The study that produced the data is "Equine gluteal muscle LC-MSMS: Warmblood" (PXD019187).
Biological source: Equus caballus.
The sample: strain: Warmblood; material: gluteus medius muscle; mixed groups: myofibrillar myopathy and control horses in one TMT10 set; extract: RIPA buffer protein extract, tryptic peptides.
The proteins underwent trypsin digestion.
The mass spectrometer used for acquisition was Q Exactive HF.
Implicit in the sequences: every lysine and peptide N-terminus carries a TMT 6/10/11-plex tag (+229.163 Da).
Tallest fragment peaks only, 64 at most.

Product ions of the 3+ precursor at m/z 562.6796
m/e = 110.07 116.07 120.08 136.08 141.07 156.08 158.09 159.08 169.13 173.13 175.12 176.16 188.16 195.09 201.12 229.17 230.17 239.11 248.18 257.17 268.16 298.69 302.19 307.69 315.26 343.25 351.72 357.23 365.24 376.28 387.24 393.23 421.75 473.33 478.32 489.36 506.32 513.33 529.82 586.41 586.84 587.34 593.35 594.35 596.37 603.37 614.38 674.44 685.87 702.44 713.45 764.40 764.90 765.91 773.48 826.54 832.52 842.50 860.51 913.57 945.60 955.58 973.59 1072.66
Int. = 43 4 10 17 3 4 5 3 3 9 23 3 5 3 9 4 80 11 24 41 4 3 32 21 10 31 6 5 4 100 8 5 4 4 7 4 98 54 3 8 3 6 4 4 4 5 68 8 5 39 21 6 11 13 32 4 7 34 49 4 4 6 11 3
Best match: LYPVASLVTHK
Match probability: 99%
Formula: C74[13C]8H134N16[15N]2O19; Theoretical neutral mass: 1685.0282 Da; Precursor mass error: -6.6 ppm; Backbone bonds with an ion: 10 of 10; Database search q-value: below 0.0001; Protein: Pyruvate dehydrogenase phosphatase regulatory subunit, mitochondrial (PDPR, A0A9L0TJE2); Measured neutral mass: 1685.017 Da
Annotation:
mz,ion
110.07,Imm-H
136.08,Imm-Y
141.07,int AS-H2O
159.08,int AS
173.13,int SL-CO
201.12,int SL
230.17,cleaved tag
239.11,int TH
257.17,y2(2+)
268.16,int PVA
298.69,y3-H2O(2+)
307.69,y3(2+)
315.26,a1
343.25,b1
357.23,y4(2+)
376.28,y1
478.32,a2
506.32,b2
513.33,y2
596.37,y3-H2O
603.37,b3
614.38,y3
674.44,a4
702.44,b4
713.45,y4
773.48,b5
826.54,y5
832.52,a6
842.50,b6-H2O
860.51,b6
913.57,y6
945.60,a7
955.58,b7-H2O
973.59,b7
1072.66,b8